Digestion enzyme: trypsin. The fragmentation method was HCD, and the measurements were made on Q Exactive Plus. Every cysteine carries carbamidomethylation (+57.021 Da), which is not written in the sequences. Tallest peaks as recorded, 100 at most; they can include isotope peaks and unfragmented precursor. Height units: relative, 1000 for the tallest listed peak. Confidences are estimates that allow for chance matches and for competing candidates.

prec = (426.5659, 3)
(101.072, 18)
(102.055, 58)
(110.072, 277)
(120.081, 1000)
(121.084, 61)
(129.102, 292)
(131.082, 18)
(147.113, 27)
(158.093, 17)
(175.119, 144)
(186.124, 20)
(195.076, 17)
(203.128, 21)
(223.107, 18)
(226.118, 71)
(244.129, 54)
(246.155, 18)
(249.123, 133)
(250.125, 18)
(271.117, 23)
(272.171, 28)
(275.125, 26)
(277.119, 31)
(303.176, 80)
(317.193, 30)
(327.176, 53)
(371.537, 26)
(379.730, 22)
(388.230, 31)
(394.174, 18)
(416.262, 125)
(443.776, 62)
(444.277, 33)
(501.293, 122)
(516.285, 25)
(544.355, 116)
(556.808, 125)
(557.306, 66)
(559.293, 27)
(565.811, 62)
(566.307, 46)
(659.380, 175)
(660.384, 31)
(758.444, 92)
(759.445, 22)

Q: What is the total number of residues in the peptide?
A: 10 amino acid residues.

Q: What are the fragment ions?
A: {"101.072": "imm(Q)", "102.055": "imm(E)", "120.081": "imm(F)", "121.084": "imm(F) M+1", "158.093": "y1-NH3", "175.119": "y1", "244.129": "DK internal", "249.123": "a2", "250.125": "a2 M+1", "277.119": "b2", "303.176": "y2", "379.730": "y6^2+", "416.262": "y3", "443.776": "y7^2+", "444.277": "y7^2+ M+1", "501.293": "y8^2+", "544.355": "y4", "556.808": "y9-H2O^2+", "557.306": "y9-H2O^2+ M+1", "565.811": "y9^2+", "566.307": "y9^2+ M+1", "659.380": "y5", "660.384": "y5 M+1", "758.444": "y6", "759.445": "y6 M+1"}

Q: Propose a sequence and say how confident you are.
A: FEDKVDKLQR
Conf.: 99%

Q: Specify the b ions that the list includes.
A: b2.

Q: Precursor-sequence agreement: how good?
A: The calculated m/z equals 426.5665; accordingly, the error equals -1.3 ppm.

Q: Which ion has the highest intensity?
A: What appears at m/z 120.081 is imm(F), namely the immonium ion of phenylalanine.

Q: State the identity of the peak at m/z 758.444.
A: m/z 758.444 is identified as y6, representing the last 6 residues (VDKLQR), charge 1+.